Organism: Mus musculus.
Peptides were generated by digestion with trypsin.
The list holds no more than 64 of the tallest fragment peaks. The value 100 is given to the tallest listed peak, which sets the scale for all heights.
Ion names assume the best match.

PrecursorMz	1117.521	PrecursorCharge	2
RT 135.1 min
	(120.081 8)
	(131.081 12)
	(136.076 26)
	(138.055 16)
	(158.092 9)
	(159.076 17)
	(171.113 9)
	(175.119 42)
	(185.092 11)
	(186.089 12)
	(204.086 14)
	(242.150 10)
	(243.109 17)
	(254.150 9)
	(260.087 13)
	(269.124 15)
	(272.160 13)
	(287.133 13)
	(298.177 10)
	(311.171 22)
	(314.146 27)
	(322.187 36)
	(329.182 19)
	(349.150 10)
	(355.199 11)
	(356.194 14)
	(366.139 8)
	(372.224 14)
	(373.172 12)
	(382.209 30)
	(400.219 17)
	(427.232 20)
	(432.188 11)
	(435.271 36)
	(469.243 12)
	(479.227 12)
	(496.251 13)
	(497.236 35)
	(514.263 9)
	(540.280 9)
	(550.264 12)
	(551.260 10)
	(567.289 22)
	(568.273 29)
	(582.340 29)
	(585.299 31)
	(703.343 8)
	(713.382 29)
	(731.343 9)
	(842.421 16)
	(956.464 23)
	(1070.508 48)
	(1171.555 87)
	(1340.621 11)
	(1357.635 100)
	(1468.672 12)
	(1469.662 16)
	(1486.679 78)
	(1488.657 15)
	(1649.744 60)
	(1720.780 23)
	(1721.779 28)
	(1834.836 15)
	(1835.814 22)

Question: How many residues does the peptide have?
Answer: Its length is 19 residues.

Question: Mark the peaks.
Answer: 175.12: y1, 322.19: y2, 435.27: y3, 582.34: y4, 713.38: y5, 842.42: y6, 956.46: y7, 1070.51: y8, 1171.56: y9, 1357.64: y10, 1486.68: y11, 1649.74: y12, 1720.78: y13, 1834.84: y14, 159.08: b2, 272.16: b3, 329.18: b4, 400.22: b5, 514.26: b6, 585.30: b7, 158.09: y1-17, 1340.62: y10-17, 1468.67: y11-18, 1469.66: y11-17, 254.15: b3-18, 311.17: b4-18, 382.21: b5-18, 496.25: b6-18, 497.24: b6-17, 567.29: b7-18, 568.27: b7-17, 731.34: b8-17, 131.08: a2, 372.22: a5, 171.11: internal-LG, 242.15: internal-ALG, 243.11: internal-GAN, 314.15: internal-GANA, 349.15: internal-NAY, 356.19: internal-LGAN, 120.08: immonium F, 136.08: immonium Y, 1721.78: y13 iso1

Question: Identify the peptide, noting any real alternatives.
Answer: SALGANAYEWTNNEMFLFR
Confidence: 99%
Lower-ranked matches: nothing close

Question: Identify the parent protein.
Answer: Angiotensin-converting enzyme 2 (Ace2, Q8R0I0), residues 626 to 644.

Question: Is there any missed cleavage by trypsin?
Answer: No site was missed.

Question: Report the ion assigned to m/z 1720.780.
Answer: The ion observed at m/z 1720.780 is y13. It represents the last 13 residues (AYEWTNNEMFLFR), charge 1+.